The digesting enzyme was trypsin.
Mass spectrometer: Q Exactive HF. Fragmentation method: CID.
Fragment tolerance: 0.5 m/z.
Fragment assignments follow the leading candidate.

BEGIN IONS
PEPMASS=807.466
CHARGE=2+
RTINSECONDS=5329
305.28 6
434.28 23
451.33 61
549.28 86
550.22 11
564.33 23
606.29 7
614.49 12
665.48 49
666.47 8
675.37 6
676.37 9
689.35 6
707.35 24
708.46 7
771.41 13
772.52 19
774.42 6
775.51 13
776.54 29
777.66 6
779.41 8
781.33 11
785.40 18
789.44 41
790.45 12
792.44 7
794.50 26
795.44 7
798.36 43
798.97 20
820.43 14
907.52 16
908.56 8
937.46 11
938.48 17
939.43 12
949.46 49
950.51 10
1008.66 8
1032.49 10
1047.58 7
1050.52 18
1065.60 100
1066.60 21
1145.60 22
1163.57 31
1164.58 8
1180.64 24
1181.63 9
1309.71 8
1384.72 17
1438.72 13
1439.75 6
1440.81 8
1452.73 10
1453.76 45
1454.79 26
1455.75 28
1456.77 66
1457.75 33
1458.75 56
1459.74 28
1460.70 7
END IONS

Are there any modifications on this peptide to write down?
Yes, it bears a TMTpro tag on the N-terminus and a TMTpro tag on K9.

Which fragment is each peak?
b1 = 434.28, y1 = 451.33, b2 = 549.28, b2 13C = 550.22, y2 = 564.33, b3 = 606.29, y3 = 665.48, y3 13C = 666.47, b4-H2O = 689.35, b4 = 707.35, b4 13C = 708.46, y4-H2O = 776.54, y4-H2O 13C = 777.66, a5 = 792.44, y4 = 794.50, y4 13C = 795.44, precursor-H2O(2+) = 798.36, b5 = 820.43, y5 = 907.52, y5 13C = 908.56, b6 = 949.46, b6 13C = 950.51, y6 = 1008.66, b7-H2O = 1032.49, y7-H2O = 1047.58, b7 = 1050.52, y7 = 1065.60, y7 13C = 1066.60, b8-H2O = 1145.60, b8 = 1163.57, b8 13C = 1164.58, y8 = 1180.64, y8 13C = 1181.63

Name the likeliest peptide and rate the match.
[TMTpro]-EDGTLETLK[TMTpro]
Probability correct: 0.99